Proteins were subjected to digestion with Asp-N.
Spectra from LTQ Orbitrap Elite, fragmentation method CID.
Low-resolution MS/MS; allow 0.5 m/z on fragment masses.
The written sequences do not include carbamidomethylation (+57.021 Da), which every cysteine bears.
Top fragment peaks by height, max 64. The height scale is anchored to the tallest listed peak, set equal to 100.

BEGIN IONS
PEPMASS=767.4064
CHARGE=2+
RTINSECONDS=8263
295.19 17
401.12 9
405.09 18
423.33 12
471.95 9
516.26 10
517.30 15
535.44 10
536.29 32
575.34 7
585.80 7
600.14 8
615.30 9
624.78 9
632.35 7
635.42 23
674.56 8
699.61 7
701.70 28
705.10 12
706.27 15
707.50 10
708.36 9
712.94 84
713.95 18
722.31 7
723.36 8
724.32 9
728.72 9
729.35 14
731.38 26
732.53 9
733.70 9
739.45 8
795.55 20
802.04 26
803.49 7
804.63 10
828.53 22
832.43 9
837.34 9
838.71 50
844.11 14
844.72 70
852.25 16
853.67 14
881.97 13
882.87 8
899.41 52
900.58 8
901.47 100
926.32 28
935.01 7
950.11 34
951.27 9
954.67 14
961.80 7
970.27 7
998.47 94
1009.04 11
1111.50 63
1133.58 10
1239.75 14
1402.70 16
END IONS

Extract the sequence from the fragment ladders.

The precursor is at m/z 767.4064, its charge is 2+, and its neutral mass is 1532.798 Da.

Starting from water plus a proton (19.018), the y series reads from the C-terminus:
y2 295.19: +276.17 = perhaps E + F, or E + M(+15.99), or L/I + Y (order unknown)
y3 423.33: +128.14 = K/Q
y4 536.29: +112.96 = L/I
y5 635.42: +99.13 = V
y6 706.27: +70.85 = A
y 1133.58: +427.31 = residues not identified by this step
End of the y ladder to MH+: 400.23 = residues not identified by this step

b series (read from the N-terminus; start 1.007, a proton):
b 401.12: +400.11 = residues not identified by this step
b 600.14: +199.02 = perhaps A + K/Q (order unknown)
b 729.35: +129.21 = E
b 828.53: +99.18 = V
b 899.41: +70.88 = A
b 998.47: +99.06 = V
b 1111.50: +113.03 = L/I
b 1239.75: +128.25 = K/Q
b 1402.70: +162.95 = Y
Beyond the last b ion, up to the whole peptide (MH+, less water): 113.09 = L/I

So far the sequence reads [gap 400.11][gap 199.02]EVAVL(K/Q)YL, with masses in place of the unread parts. Mass does not tell L from I, so L stands for either.

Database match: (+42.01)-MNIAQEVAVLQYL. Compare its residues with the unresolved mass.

Gap 400.11 -> (+42.01)-MNI (400.178)
Gap 199.02 -> AQ (199.096)
The whole peptide comes to 1532.791 Da, against 1532.798 measured.

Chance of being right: 99%
Peak labels: y2 = 295.19, b3 = 401.12, y3 = 423.33, y4 = 536.29, b5 = 600.14, y5 = 635.42, y6 = 706.27, b6 = 729.35, b7 = 828.53, b8 = 899.41, b8 iso1 = 900.58, b9 = 998.47, b10 = 1111.50, y10 = 1133.58, b11 = 1239.75, b12 = 1402.70